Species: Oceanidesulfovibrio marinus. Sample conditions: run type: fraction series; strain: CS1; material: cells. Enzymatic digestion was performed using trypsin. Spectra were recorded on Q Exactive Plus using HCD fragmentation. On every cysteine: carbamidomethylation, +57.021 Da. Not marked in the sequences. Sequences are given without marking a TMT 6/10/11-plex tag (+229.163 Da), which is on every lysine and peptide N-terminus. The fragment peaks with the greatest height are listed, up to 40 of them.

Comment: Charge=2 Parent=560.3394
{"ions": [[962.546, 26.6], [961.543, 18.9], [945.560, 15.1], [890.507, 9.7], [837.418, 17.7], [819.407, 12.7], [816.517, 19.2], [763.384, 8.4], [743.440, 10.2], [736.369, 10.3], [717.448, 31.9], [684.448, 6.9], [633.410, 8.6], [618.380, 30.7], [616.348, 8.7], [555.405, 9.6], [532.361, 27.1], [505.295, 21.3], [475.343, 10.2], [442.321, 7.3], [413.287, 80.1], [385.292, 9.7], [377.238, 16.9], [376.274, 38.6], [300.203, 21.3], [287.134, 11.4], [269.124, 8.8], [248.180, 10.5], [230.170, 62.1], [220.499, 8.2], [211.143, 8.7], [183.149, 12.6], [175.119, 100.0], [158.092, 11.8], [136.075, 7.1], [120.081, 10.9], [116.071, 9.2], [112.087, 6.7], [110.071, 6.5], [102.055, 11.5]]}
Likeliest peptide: FQIVVER (0.99)
Modifications: only the fixed ones | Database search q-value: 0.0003 | Neutral mass: 1118.664 Da | Order taken from the database: none
Labelled peaks: 102.055 immonium E | 112.087 immonium R-NH3 | 120.081 immonium F | 158.092 y1-NH3 | 175.119 y1 | 230.170 whole tag | 287.134 y2-NH3 | 377.238 b1 | 505.295 b2 | 618.380 b3 | 717.448 b4 | 743.440 y6 | 816.517 b5 | 945.560 b6